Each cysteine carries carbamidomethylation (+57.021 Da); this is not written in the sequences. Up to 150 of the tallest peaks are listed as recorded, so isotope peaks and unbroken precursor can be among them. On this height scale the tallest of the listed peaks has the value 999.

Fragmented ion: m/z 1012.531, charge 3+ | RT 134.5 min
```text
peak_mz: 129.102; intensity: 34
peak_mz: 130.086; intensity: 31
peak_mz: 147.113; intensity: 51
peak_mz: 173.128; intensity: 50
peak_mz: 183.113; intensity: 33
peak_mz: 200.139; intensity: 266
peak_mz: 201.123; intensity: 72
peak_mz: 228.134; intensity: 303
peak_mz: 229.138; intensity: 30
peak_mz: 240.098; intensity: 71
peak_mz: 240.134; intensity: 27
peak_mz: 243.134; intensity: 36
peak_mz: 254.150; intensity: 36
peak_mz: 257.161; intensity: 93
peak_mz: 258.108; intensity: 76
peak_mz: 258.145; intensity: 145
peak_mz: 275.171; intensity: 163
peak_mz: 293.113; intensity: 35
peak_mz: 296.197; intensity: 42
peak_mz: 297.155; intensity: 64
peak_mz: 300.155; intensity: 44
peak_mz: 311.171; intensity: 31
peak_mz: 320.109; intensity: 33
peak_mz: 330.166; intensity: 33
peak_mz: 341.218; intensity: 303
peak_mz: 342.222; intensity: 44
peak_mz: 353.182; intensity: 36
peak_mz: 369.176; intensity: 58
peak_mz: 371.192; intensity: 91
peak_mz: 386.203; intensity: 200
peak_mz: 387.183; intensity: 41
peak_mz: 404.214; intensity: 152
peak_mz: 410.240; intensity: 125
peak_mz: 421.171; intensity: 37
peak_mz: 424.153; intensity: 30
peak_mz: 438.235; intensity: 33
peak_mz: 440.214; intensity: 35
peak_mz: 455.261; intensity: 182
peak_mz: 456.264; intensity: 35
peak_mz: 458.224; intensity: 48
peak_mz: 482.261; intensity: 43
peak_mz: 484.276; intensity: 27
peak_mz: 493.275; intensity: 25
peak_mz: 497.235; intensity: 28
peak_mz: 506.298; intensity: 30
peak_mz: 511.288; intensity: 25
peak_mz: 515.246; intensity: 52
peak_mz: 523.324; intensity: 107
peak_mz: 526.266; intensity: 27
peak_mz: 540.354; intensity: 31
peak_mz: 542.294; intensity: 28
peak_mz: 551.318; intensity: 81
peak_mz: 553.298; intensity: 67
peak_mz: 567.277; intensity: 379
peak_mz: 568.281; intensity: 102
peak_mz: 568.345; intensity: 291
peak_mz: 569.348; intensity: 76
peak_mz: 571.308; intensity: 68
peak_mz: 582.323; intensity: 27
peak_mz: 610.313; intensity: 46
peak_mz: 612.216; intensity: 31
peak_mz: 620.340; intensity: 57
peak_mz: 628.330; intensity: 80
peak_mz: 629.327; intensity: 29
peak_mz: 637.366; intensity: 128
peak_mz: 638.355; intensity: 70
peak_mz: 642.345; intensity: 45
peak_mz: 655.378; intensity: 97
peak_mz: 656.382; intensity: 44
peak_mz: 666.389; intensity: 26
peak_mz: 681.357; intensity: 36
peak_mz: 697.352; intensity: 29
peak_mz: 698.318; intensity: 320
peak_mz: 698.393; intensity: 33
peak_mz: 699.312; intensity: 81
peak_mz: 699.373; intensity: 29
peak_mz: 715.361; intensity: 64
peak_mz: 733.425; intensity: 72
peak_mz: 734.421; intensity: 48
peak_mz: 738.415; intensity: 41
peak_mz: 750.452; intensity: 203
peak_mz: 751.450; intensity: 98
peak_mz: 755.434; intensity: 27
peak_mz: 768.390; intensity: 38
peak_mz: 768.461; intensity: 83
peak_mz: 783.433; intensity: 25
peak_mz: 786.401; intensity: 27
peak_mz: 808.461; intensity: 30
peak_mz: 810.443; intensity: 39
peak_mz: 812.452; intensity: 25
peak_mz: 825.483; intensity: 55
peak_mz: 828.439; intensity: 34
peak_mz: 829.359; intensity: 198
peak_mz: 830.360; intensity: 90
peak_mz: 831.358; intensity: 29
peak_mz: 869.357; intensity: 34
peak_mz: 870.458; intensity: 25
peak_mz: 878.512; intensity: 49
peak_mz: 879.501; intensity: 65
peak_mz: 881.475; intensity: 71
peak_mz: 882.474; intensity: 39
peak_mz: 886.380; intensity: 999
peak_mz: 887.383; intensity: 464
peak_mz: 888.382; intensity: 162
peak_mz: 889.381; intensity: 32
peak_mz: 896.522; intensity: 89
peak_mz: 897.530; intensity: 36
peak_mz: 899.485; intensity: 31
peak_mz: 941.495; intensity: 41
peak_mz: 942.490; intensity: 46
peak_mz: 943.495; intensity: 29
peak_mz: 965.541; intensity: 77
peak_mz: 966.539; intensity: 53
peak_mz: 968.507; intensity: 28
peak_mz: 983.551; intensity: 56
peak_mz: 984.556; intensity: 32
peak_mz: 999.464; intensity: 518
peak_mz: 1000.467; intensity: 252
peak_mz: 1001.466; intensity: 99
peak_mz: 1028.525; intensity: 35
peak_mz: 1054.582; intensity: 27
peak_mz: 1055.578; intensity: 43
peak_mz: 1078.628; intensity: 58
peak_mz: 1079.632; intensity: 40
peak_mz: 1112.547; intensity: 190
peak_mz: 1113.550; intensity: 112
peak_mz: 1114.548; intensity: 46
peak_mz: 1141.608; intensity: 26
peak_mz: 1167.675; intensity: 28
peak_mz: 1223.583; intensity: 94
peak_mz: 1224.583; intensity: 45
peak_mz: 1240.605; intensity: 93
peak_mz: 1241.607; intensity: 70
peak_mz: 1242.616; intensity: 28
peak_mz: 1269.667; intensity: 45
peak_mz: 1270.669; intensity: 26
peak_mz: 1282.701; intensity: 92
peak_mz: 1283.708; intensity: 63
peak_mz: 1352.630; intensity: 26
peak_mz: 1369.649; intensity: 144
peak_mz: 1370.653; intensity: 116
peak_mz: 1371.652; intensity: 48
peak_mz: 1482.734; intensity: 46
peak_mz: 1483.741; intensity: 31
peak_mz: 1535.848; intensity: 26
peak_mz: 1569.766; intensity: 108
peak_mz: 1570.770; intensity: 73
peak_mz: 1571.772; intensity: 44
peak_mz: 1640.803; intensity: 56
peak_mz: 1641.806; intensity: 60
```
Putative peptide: NLINLSIGASIADLASLEQLLGMMYEQK
Estimated probability: 99%
Next best: none
PTMs: none | Elemental formula: C133H223N33O43S2 | Calculated mass: 3034.5719 Da | Matched intensity: 81% | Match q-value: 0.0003 | Protein's organism: Saccharomyces cerevisiae | Measured neutral mass: 3034.571 Da | Order not shown by the fragments: N1-L2, I11-A12
Annotated peaks: y1+ at 147.113, y2+ at 275.171, y3+ at 404.214, y4+ at 567.277, y5+ at 698.318, y6+ at 829.359, y7+ at 886.380, y8+ at 999.464, y9+ at 1112.547, y10+ at 1240.605, y11+ at 1369.649, y12+ at 1482.734, y13+ at 1569.766, y14+ at 1640.803, b2+ at 228.134, b3+ at 341.218, b4+ at 455.261, b5+ at 568.345, b6+ at 655.378, b7+ at 768.461, b8+ at 825.483, b9+ at 896.522, b10+ at 983.551, b12+ at 1167.675, b13+ at 1282.701, y1-H2O+ at 129.102, y1-NH3+ at 130.086, y2-H2O+ at 257.161, y2-NH3+ at 258.145, y3-H2O+ at 386.203, y3-NH3+ at 387.183, y7-NH3+ at 869.357, y10-NH3+ at 1223.583, y11-NH3+ at 1352.630, b4-NH3+ at 438.235, b5-NH3+ at 551.318, b6-H2O+ at 637.366, b6-NH3+ at 638.355, b7-H2O+ at 750.452, b8-NH3+ at 808.461, b9-H2O+ at 878.512, b9-NH3+ at 879.501, b10-H2O+ at 965.541, b11-H2O+ at 1078.628, b16-H2O+ at 1535.848, a2+ at 200.139, a5+ at 540.354, LS-CO internal at 173.128, LS-H2O internal at 183.113, LS internal at 201.123, EQ-H2O internal at 240.098, LE internal at 243.134, EQ internal at 258.108, YE internal at 293.113, IAD internal at 300.155, GMM internal at 320.109, SLE internal at 330.166, LEQ-H2O internal at 353.182, LEQ internal at 371.192, YEQ internal at 421.171, MYE internal at 424.153, SLEQ internal at 458.224, LEQL internal at 484.276, b2+ isotope at 229.138, b3+ isotope at 342.222, b4+ isotope at 456.264, y4+ isotope at 568.281, b5+ isotope at 569.348, b6+ isotope at 656.382, b7-H2O+ isotope at 751.450, y6+ isotope at 830.360, y6+ 2nd isotope at 831.358, y7+ isotope at 887.383, y7+ 2nd isotope at 888.382, y7+ 3rd isotope at 889.381, b9+ isotope at 897.530, b10-H2O+ isotope at 966.539, b10+ isotope at 984.556, y8+ isotope at 1000.467, y8+ 2nd isotope at 1001.466, b11-H2O+ isotope at 1079.632, y9+ isotope at 1113.550, y9+ 2nd isotope at 1114.548, y10-NH3+ isotope at 1224.583, y10+ isotope at 1241.607, y10+ 2nd isotope at 1242.616, b13+ isotope at 1283.708, y11+ isotope at 1370.653, y11+ 2nd isotope at 1371.652, y12+ isotope at 1483.741, y13+ isotope at 1570.770, y13+ 2nd isotope at 1571.772, y14+ isotope at 1641.806

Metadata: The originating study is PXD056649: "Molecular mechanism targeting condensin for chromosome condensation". Sampled organism(s): Saccharomyces cerevisiae. Crosslinking mass spectrometry of recombinant budding yeast proteins to map how the shugoshin Sgo1 binds the condensin subunit Ycg1. Full-length Sgo1 with the condensin holo-complex, and an Sgo1 fragment (350-590) with a Ycg1-Brn1 subcomplex, were crosslinked with BS3 or EDC and the crosslinked bands were digested and analysed. The sample: material: recombinant full-length Sgo1 with condensin holo-complex; treatment: BS3 crosslinking; extract: gel band, GluC then trypsin digest. Digest: trypsin. The measurements were made on Orbitrap Fusion Lumos.